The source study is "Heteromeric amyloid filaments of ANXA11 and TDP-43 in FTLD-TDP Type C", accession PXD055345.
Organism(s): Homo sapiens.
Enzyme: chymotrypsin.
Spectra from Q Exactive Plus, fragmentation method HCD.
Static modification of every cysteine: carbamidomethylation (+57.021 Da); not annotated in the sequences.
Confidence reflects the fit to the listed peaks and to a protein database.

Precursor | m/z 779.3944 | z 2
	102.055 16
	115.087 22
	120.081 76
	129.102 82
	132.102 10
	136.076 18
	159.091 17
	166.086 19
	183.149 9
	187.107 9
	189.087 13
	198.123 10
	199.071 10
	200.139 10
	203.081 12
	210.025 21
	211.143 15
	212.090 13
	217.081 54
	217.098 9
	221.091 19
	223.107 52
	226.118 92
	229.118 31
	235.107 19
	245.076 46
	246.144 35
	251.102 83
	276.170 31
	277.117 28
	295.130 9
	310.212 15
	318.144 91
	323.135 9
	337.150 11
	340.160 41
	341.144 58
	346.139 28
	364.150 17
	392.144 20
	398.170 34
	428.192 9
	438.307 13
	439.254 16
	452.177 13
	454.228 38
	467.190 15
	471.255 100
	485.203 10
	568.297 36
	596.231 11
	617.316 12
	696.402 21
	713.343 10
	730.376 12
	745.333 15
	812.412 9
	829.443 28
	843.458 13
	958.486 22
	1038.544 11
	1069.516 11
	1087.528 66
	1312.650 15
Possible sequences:
1. DEFKPLVEEPQNL	99%
Mods: none
Calculated mass: 1556.7722 Da
Precursor mass error: +1.3 ppm
Explained intensity: 44%
Cleavages seen: 9 of 12
Precursor neutral mass: 1556.774 Da
Order not shown by the fragments: D1-E2, P5-L6, P10-Q11
Fragment annotation: {"102.055": "imm E", "120.081": "imm F", "132.102": "y1", "217.081": "a2", "229.118": "y2-17", "245.076": "b2", "246.144": "y2", "310.212": "internal PLV", "340.160": "internal PQN", "364.150": "a3", "392.144": "b3", "438.307": "internal KPLV", "439.254": "internal PLVE", "454.228": "y4-17", "471.255": "y4", "568.297": "internal PLVEE", "713.343": "b6-17", "730.376": "b6", "812.412": "b7-17", "829.443": "b7", "958.486": "b8", "1038.544": "y9", "1069.516": "b9-18", "1087.528": "b9", "1312.650": "b11"}